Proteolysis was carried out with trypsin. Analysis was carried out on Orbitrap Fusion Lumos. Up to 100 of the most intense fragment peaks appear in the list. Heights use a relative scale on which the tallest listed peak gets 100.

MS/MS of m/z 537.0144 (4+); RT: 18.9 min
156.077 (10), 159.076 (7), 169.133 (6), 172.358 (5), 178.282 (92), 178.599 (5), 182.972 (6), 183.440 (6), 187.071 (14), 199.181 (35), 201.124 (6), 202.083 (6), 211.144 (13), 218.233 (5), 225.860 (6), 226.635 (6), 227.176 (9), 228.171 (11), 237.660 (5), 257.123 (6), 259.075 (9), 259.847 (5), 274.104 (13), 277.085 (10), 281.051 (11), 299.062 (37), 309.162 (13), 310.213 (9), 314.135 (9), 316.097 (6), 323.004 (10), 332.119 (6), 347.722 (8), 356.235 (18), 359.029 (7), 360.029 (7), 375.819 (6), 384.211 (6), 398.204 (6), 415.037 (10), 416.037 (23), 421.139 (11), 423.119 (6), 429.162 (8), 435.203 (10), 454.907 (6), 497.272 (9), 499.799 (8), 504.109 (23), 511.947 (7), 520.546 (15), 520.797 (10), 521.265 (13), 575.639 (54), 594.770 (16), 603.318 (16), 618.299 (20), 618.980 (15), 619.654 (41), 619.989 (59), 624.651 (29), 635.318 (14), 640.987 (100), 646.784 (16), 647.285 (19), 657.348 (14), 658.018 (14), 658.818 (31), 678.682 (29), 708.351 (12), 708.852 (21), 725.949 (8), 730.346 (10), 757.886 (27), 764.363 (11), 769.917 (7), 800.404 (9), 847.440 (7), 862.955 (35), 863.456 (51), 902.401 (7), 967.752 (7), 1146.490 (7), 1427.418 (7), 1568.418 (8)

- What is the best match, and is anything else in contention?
  SGEM[Oxidation]PLVVKTEGHESLC[Carbamidomethyl]QK
Confidence in the match: high, 99%

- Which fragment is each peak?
  - b3, 274.104
- y5-H2O²⁺, 309.162
- internal-PLV, 310.213
- b4, 421.139
- y3, 435.203
- b10-NH3²⁺, 521.265
- y15³⁺, 575.639
- y10²⁺, 594.770
- y16³⁺, 624.651
- y5, 635.318
- y11²⁺, 658.818
- y12²⁺, 708.351
- b7, 730.346
- y13²⁺, 757.886
- y6, 764.363
- y15²⁺, 862.955
- y15²⁺ M+1, 863.456

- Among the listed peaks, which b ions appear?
  b3, b4 and b7.